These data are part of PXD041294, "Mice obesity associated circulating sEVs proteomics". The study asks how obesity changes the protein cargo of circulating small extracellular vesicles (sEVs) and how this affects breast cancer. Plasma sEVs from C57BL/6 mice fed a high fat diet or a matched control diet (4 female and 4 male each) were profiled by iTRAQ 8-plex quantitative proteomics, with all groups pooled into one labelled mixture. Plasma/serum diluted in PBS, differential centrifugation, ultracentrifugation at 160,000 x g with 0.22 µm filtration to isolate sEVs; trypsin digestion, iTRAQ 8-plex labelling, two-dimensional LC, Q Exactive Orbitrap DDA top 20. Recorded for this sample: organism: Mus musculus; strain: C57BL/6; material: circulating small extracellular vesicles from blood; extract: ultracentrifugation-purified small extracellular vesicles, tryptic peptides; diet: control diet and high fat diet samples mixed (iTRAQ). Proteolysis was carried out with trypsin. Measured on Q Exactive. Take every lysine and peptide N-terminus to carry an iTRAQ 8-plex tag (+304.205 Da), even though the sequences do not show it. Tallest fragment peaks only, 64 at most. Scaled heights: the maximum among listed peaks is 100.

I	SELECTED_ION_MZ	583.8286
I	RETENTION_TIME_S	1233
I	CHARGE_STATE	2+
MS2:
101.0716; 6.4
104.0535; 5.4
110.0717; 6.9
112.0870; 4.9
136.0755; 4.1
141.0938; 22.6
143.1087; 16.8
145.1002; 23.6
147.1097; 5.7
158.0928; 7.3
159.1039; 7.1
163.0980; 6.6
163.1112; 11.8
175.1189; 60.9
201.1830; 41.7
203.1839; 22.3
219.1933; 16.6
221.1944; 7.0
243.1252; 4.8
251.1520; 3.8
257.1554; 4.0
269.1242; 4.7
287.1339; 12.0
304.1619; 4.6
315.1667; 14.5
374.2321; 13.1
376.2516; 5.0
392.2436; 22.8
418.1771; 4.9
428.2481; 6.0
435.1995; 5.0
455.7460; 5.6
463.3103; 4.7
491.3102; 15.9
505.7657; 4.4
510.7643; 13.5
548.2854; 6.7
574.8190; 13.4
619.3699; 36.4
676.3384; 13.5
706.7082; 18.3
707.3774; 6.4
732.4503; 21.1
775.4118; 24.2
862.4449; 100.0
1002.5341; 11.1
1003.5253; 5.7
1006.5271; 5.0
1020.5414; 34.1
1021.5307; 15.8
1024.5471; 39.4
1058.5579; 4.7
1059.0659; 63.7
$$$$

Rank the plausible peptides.
SVQLMER
Probability correct: 0.99

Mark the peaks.
Imm-Q 101.0716 | Imm-M 104.0535 | Imm-R-NH3 112.0870 | y1-NH3 158.0928 | y1 175.1189 | y2-NH3 287.1339 | y2 304.1619 | b1 392.2436 | y3-NH3 418.1771 | y3 435.1995 | a2 463.3103 | b2 491.3102 | y4 548.2854 | precursor-H2O^2 574.8190 | b3 619.3699 | y5 676.3384 | b4 732.4503 | y6 775.4118

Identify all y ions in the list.
y1, y2, y3, y4, y5 and y6.